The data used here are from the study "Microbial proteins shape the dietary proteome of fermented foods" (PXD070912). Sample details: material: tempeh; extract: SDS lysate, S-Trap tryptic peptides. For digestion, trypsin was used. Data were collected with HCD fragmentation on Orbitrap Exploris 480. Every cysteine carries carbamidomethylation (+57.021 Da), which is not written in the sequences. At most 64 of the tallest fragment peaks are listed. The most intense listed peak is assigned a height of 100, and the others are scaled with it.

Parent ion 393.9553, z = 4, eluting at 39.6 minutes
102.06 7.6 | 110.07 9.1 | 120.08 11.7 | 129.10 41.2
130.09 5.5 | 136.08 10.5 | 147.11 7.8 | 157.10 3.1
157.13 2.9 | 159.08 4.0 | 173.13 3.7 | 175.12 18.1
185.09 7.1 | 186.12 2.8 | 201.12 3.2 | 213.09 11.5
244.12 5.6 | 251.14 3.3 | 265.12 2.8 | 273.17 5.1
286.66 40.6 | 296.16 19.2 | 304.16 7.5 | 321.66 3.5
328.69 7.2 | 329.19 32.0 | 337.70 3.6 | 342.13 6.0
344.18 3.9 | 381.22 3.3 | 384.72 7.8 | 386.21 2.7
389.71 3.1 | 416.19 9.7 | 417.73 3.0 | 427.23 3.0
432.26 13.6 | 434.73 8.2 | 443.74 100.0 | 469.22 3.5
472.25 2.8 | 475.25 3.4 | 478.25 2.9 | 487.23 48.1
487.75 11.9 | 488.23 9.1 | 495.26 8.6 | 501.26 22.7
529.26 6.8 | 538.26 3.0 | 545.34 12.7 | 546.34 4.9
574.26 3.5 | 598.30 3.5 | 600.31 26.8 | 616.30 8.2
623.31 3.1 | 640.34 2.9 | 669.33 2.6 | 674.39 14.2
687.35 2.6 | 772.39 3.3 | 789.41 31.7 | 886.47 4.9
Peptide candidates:
1. ASRGDLSPDELKER: 99%
PTMs: none
Formula: C64H109N21O25
Calculated mass: 1571.7903 Da
Precursor mass error: +1.1 ppm
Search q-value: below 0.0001
Observed mass: 1571.792 Da
Order taken from the database: R3-D5
Peak labels: immonium E 102.06, int(SP-CO) 157.10, b2 159.08, int(LS-CO) 173.13, y1 175.12, int(SP) 185.09, int(LS) 201.12, int(PD) 213.09, b5 2+ 244.12, y4 2+ 273.17, y7 3+ 296.16, y2 304.16, y5-H2O 2+ 328.69, y5 2+ 337.70, int(PDE) 342.13, b7 2+ 344.18, int(SRGD) 416.19, y3 432.26, y7-H2O 2+ 434.73, y7 2+ 443.74, b5-H2O 469.22, y12 3+ 472.25, y8-H2O 2+ 478.25, y13 3+ 501.26, y4 545.34, b6 600.31, b7-H2O 669.33, y5 674.39, b7 687.35, y6-NH3 772.39, y6 789.41, y7 886.47